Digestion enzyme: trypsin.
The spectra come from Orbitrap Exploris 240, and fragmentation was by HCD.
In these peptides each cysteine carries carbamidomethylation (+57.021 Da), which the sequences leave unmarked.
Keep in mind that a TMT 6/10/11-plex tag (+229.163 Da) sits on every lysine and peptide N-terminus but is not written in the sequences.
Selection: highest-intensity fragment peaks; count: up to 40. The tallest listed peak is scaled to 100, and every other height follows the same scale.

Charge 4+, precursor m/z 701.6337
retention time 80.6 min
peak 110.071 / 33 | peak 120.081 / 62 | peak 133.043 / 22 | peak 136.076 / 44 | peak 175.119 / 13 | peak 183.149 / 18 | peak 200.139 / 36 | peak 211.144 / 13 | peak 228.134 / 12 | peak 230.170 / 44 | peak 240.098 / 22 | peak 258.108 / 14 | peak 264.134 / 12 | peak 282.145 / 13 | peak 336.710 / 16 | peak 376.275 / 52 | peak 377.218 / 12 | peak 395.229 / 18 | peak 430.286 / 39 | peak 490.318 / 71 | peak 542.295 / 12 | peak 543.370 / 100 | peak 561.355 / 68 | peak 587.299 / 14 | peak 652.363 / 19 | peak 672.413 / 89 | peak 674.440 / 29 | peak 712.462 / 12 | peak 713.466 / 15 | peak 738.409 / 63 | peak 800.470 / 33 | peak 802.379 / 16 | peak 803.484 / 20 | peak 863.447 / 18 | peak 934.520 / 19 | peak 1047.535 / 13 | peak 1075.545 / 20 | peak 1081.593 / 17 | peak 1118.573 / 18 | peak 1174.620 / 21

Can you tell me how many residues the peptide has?
It contains 21 residues.

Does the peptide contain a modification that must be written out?
None to report.

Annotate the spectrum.
y1 +K 376.275, y2 +N 490.318, y3 +A 561.355, y4 +L 674.440, y5 +E 803.484, y6 +M 934.520, y7 +F 1081.593, y11^2+ 738.409, b2 +SL 430.286, b3 +I 543.370, b4 +E 672.413, b5 +Q 800.470, b7 +CS 1047.535, b8 +A 1118.573, int(PL-CO) 183.149, int(PL) 211.144, int(EQ-H2O) 240.098, int(EQ) 258.108, int(PPS-H2O) 264.134, int(PPS) 282.145, int(LPPS) 395.229, int(PPSIF) 542.295, Imm-F 120.081, Imm-C(cam) 133.043, intact tag 230.170

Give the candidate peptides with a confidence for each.
SLIEQCSAPLPPSIFMELANK
Confidence: confident, 99%
Other candidates: none in contention

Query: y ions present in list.
y1, y2, y3, y4, y5, y6, y7 and y11.

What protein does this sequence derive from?
Farnesyl pyrophosphate synthase (Fdps, Q920E5), residues 327 to 347.